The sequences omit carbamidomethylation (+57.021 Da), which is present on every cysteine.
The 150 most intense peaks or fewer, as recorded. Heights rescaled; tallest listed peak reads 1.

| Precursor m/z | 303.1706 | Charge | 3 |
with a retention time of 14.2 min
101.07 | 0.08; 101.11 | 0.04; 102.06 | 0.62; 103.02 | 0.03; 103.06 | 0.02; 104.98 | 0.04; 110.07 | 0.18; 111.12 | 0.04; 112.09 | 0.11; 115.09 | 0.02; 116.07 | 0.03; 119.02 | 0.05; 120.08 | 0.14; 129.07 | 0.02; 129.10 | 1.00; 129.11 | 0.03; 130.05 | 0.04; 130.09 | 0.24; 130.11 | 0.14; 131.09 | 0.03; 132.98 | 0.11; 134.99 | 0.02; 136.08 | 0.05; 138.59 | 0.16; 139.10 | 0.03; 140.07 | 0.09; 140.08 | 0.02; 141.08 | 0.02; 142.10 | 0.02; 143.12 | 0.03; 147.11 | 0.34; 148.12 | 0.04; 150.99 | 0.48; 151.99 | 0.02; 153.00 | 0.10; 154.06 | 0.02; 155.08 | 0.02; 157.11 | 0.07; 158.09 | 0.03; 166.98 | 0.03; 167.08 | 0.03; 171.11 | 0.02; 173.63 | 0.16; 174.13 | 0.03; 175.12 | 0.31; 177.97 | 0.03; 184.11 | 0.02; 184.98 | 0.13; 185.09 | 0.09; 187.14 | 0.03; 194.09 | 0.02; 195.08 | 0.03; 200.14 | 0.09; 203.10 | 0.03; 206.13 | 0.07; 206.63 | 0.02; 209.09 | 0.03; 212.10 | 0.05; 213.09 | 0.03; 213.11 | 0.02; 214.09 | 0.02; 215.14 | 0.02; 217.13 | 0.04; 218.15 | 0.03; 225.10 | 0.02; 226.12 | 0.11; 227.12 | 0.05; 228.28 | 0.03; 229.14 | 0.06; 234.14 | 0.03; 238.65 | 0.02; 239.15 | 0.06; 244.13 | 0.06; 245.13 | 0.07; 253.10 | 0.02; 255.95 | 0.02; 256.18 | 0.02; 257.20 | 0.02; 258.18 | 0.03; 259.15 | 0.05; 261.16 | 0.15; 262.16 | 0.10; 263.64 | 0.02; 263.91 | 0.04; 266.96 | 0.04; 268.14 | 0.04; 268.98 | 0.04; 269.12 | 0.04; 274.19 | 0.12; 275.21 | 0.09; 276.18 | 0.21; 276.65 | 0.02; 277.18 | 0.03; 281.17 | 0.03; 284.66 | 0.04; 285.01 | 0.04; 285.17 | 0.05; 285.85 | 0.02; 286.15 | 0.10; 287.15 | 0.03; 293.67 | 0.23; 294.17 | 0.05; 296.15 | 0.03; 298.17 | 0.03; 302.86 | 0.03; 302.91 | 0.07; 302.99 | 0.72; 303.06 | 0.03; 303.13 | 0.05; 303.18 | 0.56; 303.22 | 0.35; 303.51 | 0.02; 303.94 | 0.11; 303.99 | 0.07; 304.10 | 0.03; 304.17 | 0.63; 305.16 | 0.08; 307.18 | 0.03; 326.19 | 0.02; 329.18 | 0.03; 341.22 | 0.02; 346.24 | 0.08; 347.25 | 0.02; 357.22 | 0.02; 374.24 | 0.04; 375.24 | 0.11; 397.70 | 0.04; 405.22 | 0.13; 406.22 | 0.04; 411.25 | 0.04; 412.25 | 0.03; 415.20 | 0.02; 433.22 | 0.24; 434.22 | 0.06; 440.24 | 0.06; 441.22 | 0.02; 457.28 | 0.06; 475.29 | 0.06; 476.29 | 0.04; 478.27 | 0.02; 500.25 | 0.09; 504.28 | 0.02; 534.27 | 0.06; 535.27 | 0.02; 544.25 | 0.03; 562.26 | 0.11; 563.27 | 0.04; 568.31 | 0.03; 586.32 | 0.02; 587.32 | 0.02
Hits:
- RFEEAKK, 0.85
Elemental formula: C40H66N12O12
Theoretical neutral mass: 906.4923 Da
Mass error: -2.6 ppm
Backbone bonds with an ion: 4 of 6
Order not fixed by the main ion series: R1-E3
What each peak is: y1+ (147.11), y2+ (275.21), y3+ (346.24), y3++ (173.63), y4+ (475.29), b3+ (433.22), b4+ (562.26), y1-H2O+ (129.10), y1-NH3+ (130.09), y2-H2O+ (257.20), y2-NH3+ (258.18), y4-H2O+ (457.28), y4-H2O++ (229.14), y5-H2O+ (586.32), b3-H2O+ (415.20), b4-H2O+ (544.25), a1+ (129.11), a2+ (276.18), a3+ (405.22), a4+ (534.27), internal-EAK (329.18), K immonium (101.11), E immonium (102.06), R-NH3 immonium (112.09), F immonium (120.08), E immonium isotope (103.06), y1-NH3+ isotope (131.09), y1+ isotope (148.12), y3++ isotope (174.13), a2+ isotope (277.18), y3+ isotope (347.25), b3+ isotope (434.22), a4+ isotope (535.27), b4+ isotope (563.27)

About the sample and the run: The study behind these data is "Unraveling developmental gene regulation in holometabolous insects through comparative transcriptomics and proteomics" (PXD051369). The sample derives from Bombyx mori. Sample conditions: material: whole animal; time: egg, freshly laid (white); stage: egg. Enzyme: trypsin. MS/MS on Orbitrap Exploris 480, fragmentation by HCD.